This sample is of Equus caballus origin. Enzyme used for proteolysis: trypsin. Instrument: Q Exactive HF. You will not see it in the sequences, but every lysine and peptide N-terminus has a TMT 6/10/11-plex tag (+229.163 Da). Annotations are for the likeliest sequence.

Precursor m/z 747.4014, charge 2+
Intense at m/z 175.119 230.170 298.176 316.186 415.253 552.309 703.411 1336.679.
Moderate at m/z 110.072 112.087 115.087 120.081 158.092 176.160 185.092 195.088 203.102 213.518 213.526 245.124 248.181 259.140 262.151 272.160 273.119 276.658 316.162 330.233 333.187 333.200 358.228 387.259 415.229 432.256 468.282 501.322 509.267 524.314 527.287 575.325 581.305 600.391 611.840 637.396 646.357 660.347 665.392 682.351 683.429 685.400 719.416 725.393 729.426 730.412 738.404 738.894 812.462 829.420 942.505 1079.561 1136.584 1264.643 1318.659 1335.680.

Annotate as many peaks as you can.
175.12 -> y1 | 581.31 -> y5 | 682.35 -> y6 | 829.42 -> y7 | 942.51 -> y8 | 1079.56 -> y9 | 1136.58 -> y10 | 358.23 -> b1 | 415.25 -> b2 | 552.31 -> b3 | 665.39 -> b4 | 812.46 -> b5 | 660.35 -> b10^2 | 158.09 -> y1-17 | 259.14 -> y2-17 | 527.29 -> b8-18^2 | 330.23 -> a1 | 387.26 -> a2 | 524.31 -> a3 | 637.40 -> a4 | 738.40 -> precursor-18^2 | 738.89 -> precursor-17^2 | 185.09 -> internal TT-18 | 195.09 -> internal GH | 203.10 -> internal TT | 110.07 -> H immonium | 112.09 -> R-17 immonium | 120.08 -> F immonium | 230.17 -> cleaved tag

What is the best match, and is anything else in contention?
QGHIFTTGFTR
How sure: very strong
Close rivals: -

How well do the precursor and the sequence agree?
Error -7.2 ppm vs. calculated m/z 747.4068.